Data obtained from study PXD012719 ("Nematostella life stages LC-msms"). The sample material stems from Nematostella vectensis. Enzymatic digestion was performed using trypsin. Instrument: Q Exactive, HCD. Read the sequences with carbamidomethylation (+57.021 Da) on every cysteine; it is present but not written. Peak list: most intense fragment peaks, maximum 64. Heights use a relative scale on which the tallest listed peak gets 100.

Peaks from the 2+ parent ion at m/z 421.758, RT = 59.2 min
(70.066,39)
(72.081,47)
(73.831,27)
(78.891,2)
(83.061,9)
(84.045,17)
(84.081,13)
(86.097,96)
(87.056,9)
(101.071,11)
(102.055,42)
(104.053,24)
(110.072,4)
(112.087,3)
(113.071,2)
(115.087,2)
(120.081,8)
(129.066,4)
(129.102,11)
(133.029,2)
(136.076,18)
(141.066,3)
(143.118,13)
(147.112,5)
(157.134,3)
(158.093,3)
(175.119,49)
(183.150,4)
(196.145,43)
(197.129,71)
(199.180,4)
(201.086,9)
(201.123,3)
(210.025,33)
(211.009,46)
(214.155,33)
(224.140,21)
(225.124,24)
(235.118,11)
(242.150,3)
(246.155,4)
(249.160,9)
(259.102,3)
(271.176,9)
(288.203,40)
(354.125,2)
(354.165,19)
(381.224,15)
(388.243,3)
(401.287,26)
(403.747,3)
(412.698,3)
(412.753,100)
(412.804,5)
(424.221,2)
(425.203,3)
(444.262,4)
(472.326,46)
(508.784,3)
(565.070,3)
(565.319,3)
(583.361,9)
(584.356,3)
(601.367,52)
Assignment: QLEAIIR (99%)
Calculated monoisotopic mass: 841.5022 Da
Share of listed intensity explained: 54%
Cleavages seen: 5 of 6
Peak annotations:
412.753	precursor-H2O^2+
86.097	Imm-L/I
601.367	y5
175.119	y1
472.326	y4
102.055	Imm-E
288.203	y2
214.155	a2
401.287	y3
225.124	b2-NH3
224.140	b2-H2O
354.165	b3-NH3
84.045	Imm-E-H2O
101.071	a1
271.176	y2-NH3
201.086	int(EA)
583.361	y5-H2O
425.203	b4-NH3
242.150	b2
158.093	y1-NH3
112.087	Imm-R-NH3
424.221	b4-H2O